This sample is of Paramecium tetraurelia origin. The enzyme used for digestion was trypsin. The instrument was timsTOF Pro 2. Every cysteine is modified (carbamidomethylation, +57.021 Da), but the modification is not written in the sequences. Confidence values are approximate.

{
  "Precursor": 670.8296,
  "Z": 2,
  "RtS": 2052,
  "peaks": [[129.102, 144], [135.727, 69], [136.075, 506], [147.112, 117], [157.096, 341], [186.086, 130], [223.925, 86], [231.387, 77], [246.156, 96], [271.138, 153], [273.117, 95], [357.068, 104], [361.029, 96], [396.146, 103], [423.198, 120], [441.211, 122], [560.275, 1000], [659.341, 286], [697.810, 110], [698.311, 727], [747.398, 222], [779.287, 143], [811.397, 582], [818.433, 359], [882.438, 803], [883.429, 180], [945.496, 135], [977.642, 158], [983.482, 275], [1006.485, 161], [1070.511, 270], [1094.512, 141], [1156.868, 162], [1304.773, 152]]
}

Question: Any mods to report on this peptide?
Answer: Yes. The peptide carries the following: oxidation on M10.

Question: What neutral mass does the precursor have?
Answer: First m/z − 1.00728, then × 2: 1339.645 Da.

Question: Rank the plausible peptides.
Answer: VGNSTAIQEM[Oxidation]FK
Match confidence: near certain
Alternative assignments: none

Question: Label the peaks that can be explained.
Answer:
ion	m/z
y1	147.112
y3	441.211
y5	698.311
y6	811.397
y7	882.438
y8	983.482
y9	1070.511
b2	157.096
b3	271.138
y6-CH4SO	747.398
y7-CH4SO	818.433
a2	129.102

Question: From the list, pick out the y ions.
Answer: y1, y3, y5, y6, y7, y8 and y9.

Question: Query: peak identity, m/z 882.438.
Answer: The identity of the m/z 882.438 peak is y7: the last 7 residues (AIQEMFK), charge 1+.

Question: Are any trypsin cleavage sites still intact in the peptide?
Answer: The peptide contains none.

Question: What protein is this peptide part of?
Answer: Tubulin beta chain (bPT2, P33188), residues 368 to 379; it is shared, with other genes numbering 1.